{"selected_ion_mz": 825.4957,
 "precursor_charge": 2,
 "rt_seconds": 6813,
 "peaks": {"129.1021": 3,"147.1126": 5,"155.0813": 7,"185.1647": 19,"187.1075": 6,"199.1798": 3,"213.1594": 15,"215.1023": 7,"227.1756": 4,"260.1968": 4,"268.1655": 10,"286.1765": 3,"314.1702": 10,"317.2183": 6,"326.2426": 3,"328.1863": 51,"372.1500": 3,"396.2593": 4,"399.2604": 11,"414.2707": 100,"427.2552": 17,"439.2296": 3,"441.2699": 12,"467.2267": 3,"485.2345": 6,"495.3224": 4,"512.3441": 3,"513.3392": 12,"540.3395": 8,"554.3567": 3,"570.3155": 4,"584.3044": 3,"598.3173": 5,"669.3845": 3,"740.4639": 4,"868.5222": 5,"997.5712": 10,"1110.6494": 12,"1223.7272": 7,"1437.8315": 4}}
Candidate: IVDVLLEQNIVPGIK (99%)
PTMs: none
Molecular formula: C76H132N18O22
Theoretical neutral mass: 1648.9764 Da
Bonds covered: 12 of 14
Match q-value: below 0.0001
Measured neutral mass: 1648.977 Da
Residues the ladder does not order: I1-V2, N9-I10
Interpreted peaks: y1-H2O (129.10), y1 (147.11), PG internal (155.08), a2 (185.16), VD-CO internal (187.11), LL-CO internal (199.18), b2 (213.16), VD internal (215.10), LL internal (227.18), y2 (260.20), PGI internal (268.17), VDV internal (314.17), y3 (317.22), VLL internal (326.24), b3 (328.19), EQN internal (372.15), y4-H2O (396.26), a4 (399.26), y4 (414.27), b4 (427.26), DVLL internal (441.27), LEQN internal (485.23), a5 (512.34), y5 (513.34), b5 (540.34), y7 (740.46), y8 (868.52), y9 (997.57), y10 (1110.65), y11 (1223.73), y13 (1437.83)

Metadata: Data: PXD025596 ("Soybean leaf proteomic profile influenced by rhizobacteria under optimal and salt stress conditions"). The sample comes from Glycine max. Conditions of this sample: material: leaf; setting: growth chamber, vermiculite; time: 28 days after planting. Digest: trypsin. The instrument in this experiment was Q Exactive HF.